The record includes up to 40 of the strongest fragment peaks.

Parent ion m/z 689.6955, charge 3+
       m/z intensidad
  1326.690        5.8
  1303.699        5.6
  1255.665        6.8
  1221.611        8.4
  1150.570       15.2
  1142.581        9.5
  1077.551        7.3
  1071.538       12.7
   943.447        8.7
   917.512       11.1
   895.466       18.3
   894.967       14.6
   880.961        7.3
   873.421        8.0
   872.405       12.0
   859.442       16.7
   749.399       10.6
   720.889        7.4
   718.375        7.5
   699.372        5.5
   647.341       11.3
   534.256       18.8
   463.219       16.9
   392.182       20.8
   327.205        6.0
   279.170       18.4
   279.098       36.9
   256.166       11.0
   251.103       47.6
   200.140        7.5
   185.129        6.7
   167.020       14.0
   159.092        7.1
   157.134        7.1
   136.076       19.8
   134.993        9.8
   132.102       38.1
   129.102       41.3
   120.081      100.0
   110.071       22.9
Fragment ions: 132.102 (y1 +L); 279.170 (y2 +F); 1150.570 (y11); 1221.611 (y12 +A); 279.098 (b2 +DY); 392.182 (b3 +L); 463.219 (b4 +A); 534.256 (b5 +A); 647.341 (b6 +L); 718.375 (b7 +A); 917.512 (b9 +KA); 1303.699 (b13); 720.889 (b14^2+ +H); 749.399 (b15^2+ +G); 859.442 (b17^2+ +YG); 894.967 (b18^2+ +A); 251.103 (a2); 157.134 (int. LA-CO); 185.129 (int. LA); 200.140 (int. AK); 256.166 (int. LAA); 327.205 (int. AALA); 110.071 (immonium H); 120.081 (immonium F); 136.076 (immonium Y); 895.466 (b18^2+ M+1)
First choice: DYLAALAKAPFAAHGYGAFL (secure, 99%)
Chemical formula: C100H143N23O25
Share of listed intensity explained: 76%
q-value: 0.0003
Protein: Proteasome subunit beta type-2 (PSMB2, P49721)
Location: 119-138
Stretches of unproven order: D1-Y2, P10-A13, Y16-G17

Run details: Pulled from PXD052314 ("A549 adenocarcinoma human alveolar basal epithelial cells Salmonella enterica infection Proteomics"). Organisms in this study: Escherichia coli and Homo sapiens. Conditions of this sample: strain: A549; material: cells. Enzyme: none (no digestion step). Setup: Orbitrap Exploris 480, HCD.